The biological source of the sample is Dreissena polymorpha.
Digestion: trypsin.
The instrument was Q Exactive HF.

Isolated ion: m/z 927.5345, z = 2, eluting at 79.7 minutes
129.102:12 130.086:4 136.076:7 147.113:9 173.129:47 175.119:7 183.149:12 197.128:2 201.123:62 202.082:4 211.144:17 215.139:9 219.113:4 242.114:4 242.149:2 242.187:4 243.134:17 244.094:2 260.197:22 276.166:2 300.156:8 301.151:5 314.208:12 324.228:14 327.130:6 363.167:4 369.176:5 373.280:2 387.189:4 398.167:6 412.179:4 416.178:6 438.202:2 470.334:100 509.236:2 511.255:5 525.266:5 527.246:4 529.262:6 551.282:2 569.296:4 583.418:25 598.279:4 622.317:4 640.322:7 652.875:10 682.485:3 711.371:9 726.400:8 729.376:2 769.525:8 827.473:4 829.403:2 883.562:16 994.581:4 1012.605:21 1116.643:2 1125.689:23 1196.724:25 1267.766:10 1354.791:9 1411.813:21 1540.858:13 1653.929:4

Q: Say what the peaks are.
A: 470.334: y4, 201.123: b2, 173.129: a2, 1196.724: y11, 583.418: y5, 1125.689: y10, 260.197: y2, 1012.605: y9, 1411.813: y14, 211.144: int LP, 243.134: int IE, 883.562: y8, 324.228: int LPI, 1540.858: y15, 129.102: y1-H2O, 183.149: int LP-CO, 314.208: b3, 1267.766: y12, 147.113: y1, 215.139: int IE-CO, 711.371: b8-H2O, 1354.791: y13, 300.156: int IEG, 769.525: y7, 301.151: int NSV, 569.296: b6-H2O, 1653.929: y16, 130.086: y1-NH3, 242.187: y2-H2O, 387.189: int IEGS, 202.082: int NS, 827.473: y16++, 682.485: y6, 244.094: int EN, 729.376: b8, 373.280: y3

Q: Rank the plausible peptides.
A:
#1 TVIEGSAALENSVLPILK: 99%

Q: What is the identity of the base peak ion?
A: At m/z 470.334: y4, corresponding to the last 4 residues (PILK), charge 1+.